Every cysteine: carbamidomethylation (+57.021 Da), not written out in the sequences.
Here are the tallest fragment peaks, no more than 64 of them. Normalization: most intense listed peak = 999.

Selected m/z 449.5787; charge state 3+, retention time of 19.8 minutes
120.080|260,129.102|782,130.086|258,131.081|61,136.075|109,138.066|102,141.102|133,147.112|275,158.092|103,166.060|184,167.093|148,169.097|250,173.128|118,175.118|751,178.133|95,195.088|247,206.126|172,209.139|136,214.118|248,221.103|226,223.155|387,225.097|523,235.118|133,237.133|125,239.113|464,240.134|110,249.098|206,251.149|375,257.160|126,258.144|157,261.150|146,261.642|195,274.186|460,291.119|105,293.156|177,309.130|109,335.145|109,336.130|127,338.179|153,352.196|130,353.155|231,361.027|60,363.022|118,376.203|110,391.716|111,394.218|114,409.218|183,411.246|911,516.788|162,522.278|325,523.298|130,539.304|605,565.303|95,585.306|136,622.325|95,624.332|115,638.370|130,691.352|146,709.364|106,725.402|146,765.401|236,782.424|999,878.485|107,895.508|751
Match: VNTHLGSVQHVR
Certainty: high, 99%
Mods: none
Molecular formula: C57H95N21O17
Calculated monoisotopic mass: 1345.7215 Da
Intensity explained: 65%
Bonds covered: 11 of 11
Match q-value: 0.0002
Species: Mus musculus
Observed mass: 1345.714 Da
Residues the ladder does not order: none
Interpreted peaks:
158.092,y1-NH3
175.118,y1
206.126,y3++
209.139,internal HV-CO
214.118,b2
221.103,internal TH-H2O
223.155,internal HL-CO
237.133,internal HV
239.113,internal TH
240.134,internal LGS-H2O
251.149,internal HL
257.160,y2-NH3
258.144,internal LGS
261.642,y4-NH3++
274.186,y2
335.145,internal NTH-H2O
352.196,internal THL
353.155,internal NTH
391.716,y7++
394.218,y3-NH3
409.218,internal THLG
411.246,y3
516.788,y9++
522.278,y4-NH3
539.304,y4
565.303,b5
622.325,b6
624.332,y11++
638.370,y5
691.352,b7-H2O
709.364,b7
725.402,y6
765.401,y7-NH3
782.424,y7
878.485,y8-NH3
895.508,y8

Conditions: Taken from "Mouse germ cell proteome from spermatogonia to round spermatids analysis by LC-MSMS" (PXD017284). The origin of the sample is Mus musculus. The sample: material: male germ cells; fraction: fraction 4. Digestion was done with trypsin. For these measurements the instrument was Q Exactive HF and fragmentation was done by HCD.